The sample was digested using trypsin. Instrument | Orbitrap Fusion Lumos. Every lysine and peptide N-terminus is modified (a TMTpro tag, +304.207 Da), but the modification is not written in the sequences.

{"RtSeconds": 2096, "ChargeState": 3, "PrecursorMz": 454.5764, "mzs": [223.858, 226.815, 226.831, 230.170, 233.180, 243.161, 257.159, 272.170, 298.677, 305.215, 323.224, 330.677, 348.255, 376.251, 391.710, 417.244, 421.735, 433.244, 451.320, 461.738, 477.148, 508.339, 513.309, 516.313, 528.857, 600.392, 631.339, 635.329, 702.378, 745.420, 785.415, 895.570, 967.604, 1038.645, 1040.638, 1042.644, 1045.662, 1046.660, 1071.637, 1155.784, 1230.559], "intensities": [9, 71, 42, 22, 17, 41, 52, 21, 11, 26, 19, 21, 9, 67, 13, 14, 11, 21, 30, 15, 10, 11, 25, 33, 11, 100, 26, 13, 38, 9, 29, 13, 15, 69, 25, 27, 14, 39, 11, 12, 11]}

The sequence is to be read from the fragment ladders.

A neutral mass of 1360.707 Da follows from the precursor at m/z 454.5764 with charge 3+.

y ions: C-terminus first, starting mass water plus a proton (19.018):
y? 417.244: +398.226 = a stretch that the mass alone does not identify
y? 516.313: +99.069 = V
y? 631.339: +115.026 = D
y? 702.378: +71.039 = A
Subtracting the last y ion from MH+: 659.34 = a stretch that the mass alone does not identify

Starting from a proton (1.007), the b series reads from the N-terminus:
b1 376.251: +375.244 = A with the terminal +304.21
b2 513.309: +137.058 = H

Given the precursor mass, the b ion at 513.309 and the y ion at 702.378 break bonds that are 147.03 apart: M(+15.99)

What the steps support is AHM[Oxidation]ADV<gap 398.226>; they leave the rest open.

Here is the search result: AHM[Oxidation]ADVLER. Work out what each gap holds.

LER accounts for the 398.226 gap (calc. 398.228).
Calculated mass 1360.709 Da; observed 1360.707 Da.

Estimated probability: 0.99
Matched peaks:
mz,ion
417.244,y3
516.313,y4
631.339,y5
702.378,y6
376.251,b1
513.309,b2
257.159,b2(2+)
330.677,b3(2+)
785.415,y7-CH4SO
348.255,a1
433.244,prec-CH4SO(3+)
305.215,tag ion